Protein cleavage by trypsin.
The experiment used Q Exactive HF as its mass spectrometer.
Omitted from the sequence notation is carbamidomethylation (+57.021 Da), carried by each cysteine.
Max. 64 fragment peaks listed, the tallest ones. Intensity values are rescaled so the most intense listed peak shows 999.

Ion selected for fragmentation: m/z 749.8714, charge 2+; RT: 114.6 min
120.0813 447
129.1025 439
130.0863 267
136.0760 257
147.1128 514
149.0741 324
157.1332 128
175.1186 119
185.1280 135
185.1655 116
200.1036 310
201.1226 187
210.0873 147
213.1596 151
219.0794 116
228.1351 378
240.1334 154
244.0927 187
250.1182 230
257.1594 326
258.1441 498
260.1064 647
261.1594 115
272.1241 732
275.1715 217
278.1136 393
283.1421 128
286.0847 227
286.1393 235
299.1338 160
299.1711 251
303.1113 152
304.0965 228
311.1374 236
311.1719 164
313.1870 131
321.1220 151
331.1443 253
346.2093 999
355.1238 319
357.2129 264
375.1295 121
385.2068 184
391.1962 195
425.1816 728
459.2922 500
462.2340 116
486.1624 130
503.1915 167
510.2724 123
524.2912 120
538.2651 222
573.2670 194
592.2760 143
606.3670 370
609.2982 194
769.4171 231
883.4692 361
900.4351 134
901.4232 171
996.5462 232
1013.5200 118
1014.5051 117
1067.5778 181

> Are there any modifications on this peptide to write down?
None to report.

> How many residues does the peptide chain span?
The peptide has 13 residues.

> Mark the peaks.
147.1128  y1 +K
275.1715  y2 +Q
346.2093  y3 +A
459.2922  y4 +I
606.3670  y5 +F
769.4171  y6 +Y
883.4692  y7 +N
996.5462  y8 +I
1067.5778  y9 +A
304.0965  b3 +GDM
503.1915  b5 +QA
129.1025  y1-H2O
130.0863  y1-NH3
257.1594  y2-H2O
258.1441  y2-NH3
286.0847  b3-H2O
486.1624  b5-NH3
299.1711  int AIN
313.1870  int QAI
331.1443  int MQA
391.1962  int INY
425.1816  int NYF
462.2340  int AINY
538.2651  int INYF
120.0813  F immonium
136.0760  Y immonium

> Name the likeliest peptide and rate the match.
GDMQAINYFIAQK
ID confidence: secure, 99%
Alternative assignments: none found

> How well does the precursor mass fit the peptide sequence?
From the calculated m/z, 749.8716, an error of -0.2 ppm follows.